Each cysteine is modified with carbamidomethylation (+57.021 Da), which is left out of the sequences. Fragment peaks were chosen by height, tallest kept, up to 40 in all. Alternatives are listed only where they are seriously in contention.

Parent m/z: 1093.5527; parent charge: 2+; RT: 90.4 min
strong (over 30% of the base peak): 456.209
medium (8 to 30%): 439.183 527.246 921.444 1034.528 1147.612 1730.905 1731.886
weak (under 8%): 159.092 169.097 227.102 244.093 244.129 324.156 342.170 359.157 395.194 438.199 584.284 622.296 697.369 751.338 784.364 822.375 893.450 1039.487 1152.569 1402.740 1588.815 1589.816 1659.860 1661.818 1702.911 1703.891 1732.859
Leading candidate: AVDAQHEAVILPSAWAAPPEN (confidence 0.99)
Modifications: none
Formula: C98H148N26O31
Mass error: +4.8 ppm
Explained intensity: 81%
Bond coverage: 11 of 20
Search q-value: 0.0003
Explained peaks: 159.092 W immonium, 169.097 internal AP, 227.102 internal PE, 244.093 y2-18, 324.156 internal PPE, 359.157 y3, 395.194 internal APPE, 438.199 y4-18, 439.183 y4-17, 456.209 y4, 527.246 y5, 584.284 internal PSAWAA, 622.296 b6, 751.338 b7, 784.364 y7, 822.375 b8, 893.450 a9, 921.444 b9, 1034.528 b10, 1039.487 y10, 1147.612 b11, 1152.569 y11, 1402.740 b14, 1588.815 b15, 1589.816 b15 M+1, 1659.860 b16

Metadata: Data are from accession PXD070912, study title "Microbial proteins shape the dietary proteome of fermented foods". Conditions of this sample: material: tempeh; extract: SDS lysate, S-Trap tryptic peptides. Digestion was done with trypsin. The mass spectrometer used was Orbitrap Exploris 480, with HCD as the fragmentation method.